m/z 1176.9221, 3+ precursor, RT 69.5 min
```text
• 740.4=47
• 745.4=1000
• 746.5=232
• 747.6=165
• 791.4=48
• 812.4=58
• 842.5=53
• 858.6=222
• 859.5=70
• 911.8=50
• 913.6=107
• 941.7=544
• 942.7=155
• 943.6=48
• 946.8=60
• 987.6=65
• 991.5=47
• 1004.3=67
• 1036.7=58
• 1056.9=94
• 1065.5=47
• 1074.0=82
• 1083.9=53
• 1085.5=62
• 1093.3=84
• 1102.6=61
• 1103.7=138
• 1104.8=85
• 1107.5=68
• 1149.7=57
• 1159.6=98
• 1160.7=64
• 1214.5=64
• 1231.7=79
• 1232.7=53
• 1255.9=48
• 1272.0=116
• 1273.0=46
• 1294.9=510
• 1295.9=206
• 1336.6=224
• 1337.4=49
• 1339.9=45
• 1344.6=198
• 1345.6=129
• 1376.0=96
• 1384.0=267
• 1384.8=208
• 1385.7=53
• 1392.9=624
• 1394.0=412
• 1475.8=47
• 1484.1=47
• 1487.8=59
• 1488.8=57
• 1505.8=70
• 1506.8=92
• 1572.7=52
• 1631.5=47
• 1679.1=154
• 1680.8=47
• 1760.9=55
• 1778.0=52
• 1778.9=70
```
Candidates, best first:
#1 IRPNVVYVPDTEPTVASWC[Carbamidomethyl]LEDELPTC[Carbamidomethyl]IVR	fairly confident
Elemental formula: C156H246N40O49S2
Calculated monoisotopic mass: 3527.7429 Da
Precursor error: +0.5 ppm
Bonds covered: 11 of 29
Source protein: tRNA/rRNA methyltransferase SpoU type domain-containing protein (Tb08.30K1.330, Q57TV7)
Residues: 99-128
Peaks accounted for:
- y6, 745.4
- y7 +L, 858.6
- y8 +E, 987.6
- y9 +D, 1102.6
- y10 +E, 1231.7
- y14, 1778.0
- y18^2+, 1074.0
- y22^2+, 1294.9
- b7, 842.5
- b8 +V, 941.7
- b15, 1680.8
- b19^2+, 1093.3
- b20^2+ +L, 1149.7
- b22^2+ +ED, 1272.0
- b23^2+ +E, 1336.6
- b24^2+ +L, 1392.9
- y9-17, 1085.5
- y12-17, 1487.8
- y14-17, 1760.9
- a8, 913.6
- y11 or y23^2+, 1344.6
- b12 or b24-18^2+, 1384.0
- y6 isotope, 746.5
- y7 isotope, 859.5
- b8 isotope, 942.7
- y10 isotope, 1232.7
- y12-17 isotope, 1488.8
- y14 isotope, 1778.9

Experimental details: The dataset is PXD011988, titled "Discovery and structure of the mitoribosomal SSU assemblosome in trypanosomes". The sample was sourced from Trypanosoma brucei brucei TREU927. Conditions of this sample: strain: TREU927; material: affinity-purified mitoribosomal small subunit assembly intermediate. The proteins underwent trypsin digestion. The experiment used LTQ Orbitrap Elite as its mass spectrometer. Fragment masses are of low resolution, good to about 0.5 m/z.